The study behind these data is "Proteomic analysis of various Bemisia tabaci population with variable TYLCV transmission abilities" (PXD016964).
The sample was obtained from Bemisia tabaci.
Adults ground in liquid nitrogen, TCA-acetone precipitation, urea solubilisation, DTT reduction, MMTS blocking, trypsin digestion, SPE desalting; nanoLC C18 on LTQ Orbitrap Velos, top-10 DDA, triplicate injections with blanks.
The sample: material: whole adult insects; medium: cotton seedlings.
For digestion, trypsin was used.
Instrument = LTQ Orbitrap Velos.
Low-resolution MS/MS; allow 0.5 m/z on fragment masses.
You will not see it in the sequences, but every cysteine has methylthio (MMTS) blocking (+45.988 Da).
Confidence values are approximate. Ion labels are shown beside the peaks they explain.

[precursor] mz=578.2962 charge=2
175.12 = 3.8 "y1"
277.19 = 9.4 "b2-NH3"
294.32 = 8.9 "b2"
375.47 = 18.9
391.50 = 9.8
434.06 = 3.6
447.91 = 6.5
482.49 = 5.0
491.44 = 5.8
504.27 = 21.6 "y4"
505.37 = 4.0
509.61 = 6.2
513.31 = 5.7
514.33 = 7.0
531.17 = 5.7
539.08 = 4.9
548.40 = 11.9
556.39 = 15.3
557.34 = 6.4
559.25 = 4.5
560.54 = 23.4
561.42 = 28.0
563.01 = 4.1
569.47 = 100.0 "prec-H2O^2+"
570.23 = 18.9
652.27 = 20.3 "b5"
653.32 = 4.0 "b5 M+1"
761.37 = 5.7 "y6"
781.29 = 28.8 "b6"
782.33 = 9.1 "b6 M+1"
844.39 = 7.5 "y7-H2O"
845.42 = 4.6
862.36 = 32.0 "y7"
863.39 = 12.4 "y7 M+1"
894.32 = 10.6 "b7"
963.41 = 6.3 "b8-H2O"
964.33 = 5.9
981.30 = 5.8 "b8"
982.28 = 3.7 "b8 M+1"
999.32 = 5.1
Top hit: HRTQEEISR
Match confidence: 0.99
Mods: none; Calculated monoisotopic mass: 1154.5792 Da; Explained intensity: 58%; Cleavages seen: 6 of 8; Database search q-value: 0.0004; Protein match: Cytochrome b-c1 complex subunit Rieske, mitochondrial (BEMITA_LOCUS2088, A0A9P0A266); Precursor neutral mass: 1154.578 Da